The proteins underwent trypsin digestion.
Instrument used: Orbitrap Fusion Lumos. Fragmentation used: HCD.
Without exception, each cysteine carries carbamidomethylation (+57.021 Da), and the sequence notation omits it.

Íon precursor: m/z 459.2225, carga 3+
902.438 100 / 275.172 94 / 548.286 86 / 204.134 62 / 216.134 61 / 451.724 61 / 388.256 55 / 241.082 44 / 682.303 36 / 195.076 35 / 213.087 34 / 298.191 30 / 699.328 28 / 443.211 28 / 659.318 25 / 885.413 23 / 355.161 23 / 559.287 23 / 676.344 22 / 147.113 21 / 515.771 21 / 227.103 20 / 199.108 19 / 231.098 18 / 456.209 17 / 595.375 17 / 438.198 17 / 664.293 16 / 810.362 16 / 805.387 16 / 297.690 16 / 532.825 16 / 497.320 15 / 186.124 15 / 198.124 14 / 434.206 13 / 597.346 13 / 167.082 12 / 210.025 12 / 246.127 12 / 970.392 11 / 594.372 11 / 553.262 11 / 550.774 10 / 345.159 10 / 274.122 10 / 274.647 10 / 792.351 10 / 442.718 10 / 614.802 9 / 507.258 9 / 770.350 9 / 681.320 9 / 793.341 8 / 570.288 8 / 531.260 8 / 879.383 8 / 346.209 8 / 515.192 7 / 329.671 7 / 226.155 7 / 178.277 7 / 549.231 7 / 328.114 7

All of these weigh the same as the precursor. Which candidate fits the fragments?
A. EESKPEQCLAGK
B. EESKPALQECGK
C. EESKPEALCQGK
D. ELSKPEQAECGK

(A)

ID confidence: 99%
Identified fragments: y1 147.113, y2-H2O 186.124, int(SK-H2O) 198.124, int(PE-CO) 199.108, y2 204.134, int(SK) 216.134, int(KP) 226.155, int(PE) 227.103, a2 231.098, b2-H2O 241.082, int(CL-CO) 246.127, int(CL) 274.122, y5^2 274.647, y3 275.172, b3-H2O 328.114, int(CLA) 345.159, int(PEQ) 355.161, y4 388.256, y8-H2O^2 442.718, y8-NH3^2 443.211, y8^2 451.724, b4-H2O 456.209, y9-NH3^2 507.258, int(PEQC) 515.192, y9^2 515.771, y5-NH3 531.260, y5 548.286, y10-NH3^2 550.774, b5-H2O 553.262, y10^2 559.287, y11-H2O^2 614.802, y6-NH3 659.318, y6 676.344, b6-H2O 682.303, y7 805.387, b7-H2O 810.362, y8-NH3 885.413, y8 902.438, b8-H2O 970.392